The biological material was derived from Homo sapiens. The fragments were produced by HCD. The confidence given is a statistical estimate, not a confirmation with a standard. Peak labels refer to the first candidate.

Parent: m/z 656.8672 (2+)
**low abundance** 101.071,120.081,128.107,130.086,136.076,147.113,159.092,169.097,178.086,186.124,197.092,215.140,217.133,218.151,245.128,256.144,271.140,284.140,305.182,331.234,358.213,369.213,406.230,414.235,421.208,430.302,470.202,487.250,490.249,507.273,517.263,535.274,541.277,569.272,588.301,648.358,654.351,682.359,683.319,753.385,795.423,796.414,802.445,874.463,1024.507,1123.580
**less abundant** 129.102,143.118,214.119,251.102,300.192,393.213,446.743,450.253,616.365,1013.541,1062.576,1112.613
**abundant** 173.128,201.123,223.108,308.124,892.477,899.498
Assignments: 173.128 is a2, 201.123 is b2, 899.498 is y8, 450.253 is y8++, 1013.541 is y9, 1112.613 is y10, 393.213 is y7-NH3++, 616.365 is y6, 214.119 is internal-VN, 300.192 is b3, 129.102 is y1-H2O, 569.272 is internal-PWGEV, 802.445 is y7, 470.202 is internal-PWGE, 147.113 is y1, 648.358 is precursor-NH3++, 218.151 is y2, 186.124 is internal-VN-CO, 430.302 is y4, 414.235 is b4, 256.144 is internal-PW-CO, 682.359 is internal-PWGEVL, 130.086 is y1-NH3, 507.273 is y9++, 331.234 is y3, 284.140 is internal-PW, 159.092 is W immonium
Ranked matches:
1. TVVNPWGEVLAK (near certain, 99%)
Mods: none
Elemental formula: C61H97N15O17
Mass error: +0.9 ppm
Share of listed intensity explained: 50%
Bond coverage: 9 of 11
Protein: Omega-amidase NIT2 (NIT2, Q9NQR4)
Residues: 223-234
Protein's organism: Homo sapiens
Measured neutral mass: 1311.720 Da